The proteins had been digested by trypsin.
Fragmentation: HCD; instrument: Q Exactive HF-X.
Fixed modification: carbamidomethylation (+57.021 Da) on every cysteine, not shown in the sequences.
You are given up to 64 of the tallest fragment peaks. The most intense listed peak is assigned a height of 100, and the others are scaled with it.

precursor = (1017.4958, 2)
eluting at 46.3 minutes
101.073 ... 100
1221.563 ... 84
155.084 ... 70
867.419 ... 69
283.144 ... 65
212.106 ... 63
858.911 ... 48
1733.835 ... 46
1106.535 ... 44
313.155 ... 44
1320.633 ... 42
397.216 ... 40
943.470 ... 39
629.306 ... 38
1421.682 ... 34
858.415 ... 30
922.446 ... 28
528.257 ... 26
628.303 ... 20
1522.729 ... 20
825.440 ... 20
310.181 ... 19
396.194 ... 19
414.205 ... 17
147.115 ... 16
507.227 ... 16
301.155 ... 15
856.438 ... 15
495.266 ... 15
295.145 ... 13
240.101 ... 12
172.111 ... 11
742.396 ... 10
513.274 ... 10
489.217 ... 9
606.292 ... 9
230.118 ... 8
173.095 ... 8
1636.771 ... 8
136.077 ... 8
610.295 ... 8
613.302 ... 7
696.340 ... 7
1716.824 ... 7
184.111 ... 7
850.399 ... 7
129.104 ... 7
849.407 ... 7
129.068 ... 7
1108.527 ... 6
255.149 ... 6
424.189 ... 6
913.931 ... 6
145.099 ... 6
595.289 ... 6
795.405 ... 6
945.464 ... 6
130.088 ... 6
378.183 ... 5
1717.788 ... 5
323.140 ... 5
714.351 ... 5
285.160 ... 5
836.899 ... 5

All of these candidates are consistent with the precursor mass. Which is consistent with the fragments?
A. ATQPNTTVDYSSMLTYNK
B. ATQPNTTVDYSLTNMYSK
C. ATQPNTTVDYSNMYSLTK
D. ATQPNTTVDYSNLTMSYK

ATQPNTTVDYSNLTMSYK, option D.

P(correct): 0.99
Peak assignments: imm. Q = 101.073; y1-H2O = 129.104; y1-NH3 = 130.088; imm. Y = 136.077; a2 = 145.099; y1 = 147.115; b2-H2O = 155.084; b2 = 173.095; PN-CO internal = 184.111; PN internal = 212.106; TQ internal = 230.118; b3-H2O = 283.144; PNT-H2O internal = 295.145; b3 = 301.155; y2 = 310.181; PNT internal = 313.155; y3 = 397.216; PNTT internal = 414.205; PNTTV internal = 513.274; y4 = 528.257; b6-H2O = 595.289; b6 = 613.302; PNTTVD internal = 628.303; y5 = 629.306; b7-H2O = 696.340; b7 = 714.351; y6 = 742.396; b8-H2O = 795.405; y7 = 856.438; y15-H2O(2+) = 858.415; y15-NH3(2+) = 858.911; y15(2+) = 867.419; y16-H2O(2+) = 922.446; y8 = 943.470; y9 = 1106.535; y10 = 1221.563; y11 = 1320.633; y12 = 1421.682; y13 = 1522.729; y14 = 1636.771; y15 = 1733.835